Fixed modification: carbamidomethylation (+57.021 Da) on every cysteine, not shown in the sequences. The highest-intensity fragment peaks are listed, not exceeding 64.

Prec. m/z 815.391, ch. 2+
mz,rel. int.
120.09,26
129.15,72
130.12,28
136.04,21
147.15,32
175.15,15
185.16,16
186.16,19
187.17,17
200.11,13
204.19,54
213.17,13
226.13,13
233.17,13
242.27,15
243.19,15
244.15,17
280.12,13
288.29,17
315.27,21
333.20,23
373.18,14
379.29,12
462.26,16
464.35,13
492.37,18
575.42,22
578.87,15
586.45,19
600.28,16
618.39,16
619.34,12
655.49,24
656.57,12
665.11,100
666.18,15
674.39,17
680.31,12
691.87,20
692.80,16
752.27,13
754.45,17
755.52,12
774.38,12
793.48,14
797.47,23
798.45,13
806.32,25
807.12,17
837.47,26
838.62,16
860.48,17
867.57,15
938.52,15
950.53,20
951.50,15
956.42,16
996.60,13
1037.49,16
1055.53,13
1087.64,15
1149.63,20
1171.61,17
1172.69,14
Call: EGDPGSHLYVLEEGK
Match confidence: high, 99%
Also possible: none found
PTMs: none; Elemental formula: C71H108N18O26; Monoisotopic mass: 1628.7682 Da; Bond coverage: 10 of 14; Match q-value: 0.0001; Measured neutral mass: 1628.767 Da; Order not fixed by the main ion series: E1-D3, P4-S6
Assignments:
y12++ 665.11
y1-H2O 129.15
y2 204.19
y1 147.15
y7 837.47
p-H2O++ 806.32
y3 333.20
y5 575.42
imm. Y 136.04
y8 950.53
y2-H2O 186.16
y6 674.39
y4 462.26
b9 956.42
b10-H2O 1037.49
y7 isotope 838.62
y9 1087.64
y8 isotope 951.50
b9-H2O 938.52
b8 793.48
b10 1055.53
b7 680.31

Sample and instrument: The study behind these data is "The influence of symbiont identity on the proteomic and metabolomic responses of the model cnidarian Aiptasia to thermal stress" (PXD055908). In terms of species, the sample is from Exaiptasia diaphana. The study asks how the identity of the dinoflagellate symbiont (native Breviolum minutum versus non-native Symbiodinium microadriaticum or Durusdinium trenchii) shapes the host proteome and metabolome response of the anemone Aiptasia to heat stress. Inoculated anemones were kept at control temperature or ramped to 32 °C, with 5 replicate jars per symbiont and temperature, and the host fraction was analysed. The sample: material: host tissue fraction (symbionts removed). Cleavage enzyme: trypsin. Spectra from Orbitrap Fusion Lumos, fragmentation method HCD. Low-resolution MS/MS; allow 0.5 m/z on fragment masses.